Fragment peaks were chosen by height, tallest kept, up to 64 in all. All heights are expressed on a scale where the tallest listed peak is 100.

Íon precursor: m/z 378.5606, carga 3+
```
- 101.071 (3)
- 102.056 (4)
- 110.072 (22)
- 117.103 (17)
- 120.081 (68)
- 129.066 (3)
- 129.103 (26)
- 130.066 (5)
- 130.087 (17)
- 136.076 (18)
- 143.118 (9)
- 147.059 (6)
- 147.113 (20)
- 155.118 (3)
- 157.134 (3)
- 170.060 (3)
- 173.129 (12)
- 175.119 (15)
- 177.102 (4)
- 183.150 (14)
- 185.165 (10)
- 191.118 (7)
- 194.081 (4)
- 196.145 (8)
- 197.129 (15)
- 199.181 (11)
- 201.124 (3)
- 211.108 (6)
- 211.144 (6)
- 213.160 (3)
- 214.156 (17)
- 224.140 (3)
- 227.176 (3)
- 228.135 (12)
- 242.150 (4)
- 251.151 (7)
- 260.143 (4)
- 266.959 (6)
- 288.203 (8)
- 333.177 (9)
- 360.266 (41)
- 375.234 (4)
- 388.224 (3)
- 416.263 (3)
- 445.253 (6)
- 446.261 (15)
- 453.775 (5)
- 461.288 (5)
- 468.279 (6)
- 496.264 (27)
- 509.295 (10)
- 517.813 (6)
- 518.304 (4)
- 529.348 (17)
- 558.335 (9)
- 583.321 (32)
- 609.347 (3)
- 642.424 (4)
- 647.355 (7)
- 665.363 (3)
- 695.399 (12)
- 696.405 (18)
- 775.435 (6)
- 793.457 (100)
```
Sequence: VQLPLHLGEK
Probability correct: 99%
PTMs: none; Formula: C52H88N14O14; Error: -0.4 ppm; Share of listed intensity explained: 41%; Order not fixed by the main ion series: V1-Q2, G8-E9
Peak labels: 101.07 [imm Q], 102.06 [imm E], 110.07 [imm H], 129.10 [y1-18], 130.09 [y1-17], 147.11 [y1], 211.11 [b2-17], 228.14 [b2], 333.18 [y3], 388.22 [y7-18^2+], 446.26 [y4], 453.78 [y8^2+], 461.29 [LPLH internal], 509.30 [y9-17^2+], 583.32 [y5], 647.36 [PLHLGE internal], 696.41 [y6], 793.46 [y7]

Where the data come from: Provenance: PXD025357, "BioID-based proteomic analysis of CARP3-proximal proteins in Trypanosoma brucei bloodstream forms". organism=Trypanosoma brucei. Recorded for this sample: material: cells; time: bloodstream form. Proteolysis was carried out with trypsin. The measurements were made on Q Exactive. Charge deconvolution was applied to those fragments whose charge was readable.